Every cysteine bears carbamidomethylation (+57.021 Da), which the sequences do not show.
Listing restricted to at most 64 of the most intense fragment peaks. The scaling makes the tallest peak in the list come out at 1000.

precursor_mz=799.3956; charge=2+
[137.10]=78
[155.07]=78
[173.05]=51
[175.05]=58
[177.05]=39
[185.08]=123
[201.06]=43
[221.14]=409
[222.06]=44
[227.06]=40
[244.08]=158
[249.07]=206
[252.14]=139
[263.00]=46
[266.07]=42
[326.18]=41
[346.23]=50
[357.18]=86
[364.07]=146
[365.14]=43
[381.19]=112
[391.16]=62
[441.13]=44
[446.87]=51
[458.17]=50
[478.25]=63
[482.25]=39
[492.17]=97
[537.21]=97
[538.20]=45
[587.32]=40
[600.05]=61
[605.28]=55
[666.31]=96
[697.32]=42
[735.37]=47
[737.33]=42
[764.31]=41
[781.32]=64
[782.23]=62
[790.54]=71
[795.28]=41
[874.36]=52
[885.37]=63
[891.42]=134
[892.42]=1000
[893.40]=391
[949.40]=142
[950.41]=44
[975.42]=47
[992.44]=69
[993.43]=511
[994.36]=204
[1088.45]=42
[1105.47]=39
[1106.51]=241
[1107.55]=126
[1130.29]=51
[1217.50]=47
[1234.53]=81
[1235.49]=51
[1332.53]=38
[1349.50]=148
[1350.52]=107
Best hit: TFDQLTPEESK[+8.0142]ER[+10.0083]
Reliability: 99%
Other contenders: none
Formula: C55[13C]12H106N12[15N]6O26; Mass error: +1.0 ppm; Protein: Calumenin (CALU, O43852); Location: 60-72; Species: Homo sapiens; Residues the ladder does not order: T1-F2, S10-E12
Ions assigned:
185.08	y1
221.14	a2
249.07	b2
364.07	b3
365.14	b3 isotope
446.87	y7^2+
492.17	b4
537.21	y4
538.20	y4 isotope
587.32	b5-H2O
605.28	b5
666.31	y5
795.28	y6
874.36	y7-H2O
892.42	y7
893.40	y7 isotope
975.42	y8-H2O
993.43	y8
994.36	y8 isotope
1088.45	y9-H2O
1106.51	y9
1107.55	y9 isotope
1217.50	y10-NH3
1234.53	y10
1235.49	y10 isotope
1332.53	y11-NH3
1349.50	y11
1350.52	y11 isotope

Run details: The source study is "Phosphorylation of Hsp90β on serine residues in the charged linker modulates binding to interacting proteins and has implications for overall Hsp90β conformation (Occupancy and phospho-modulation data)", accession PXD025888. Species sampled: Homo sapiens. Acquisition instrument: Orbitrap Fusion. Fragment masses are of low resolution, good to about 0.5 m/z.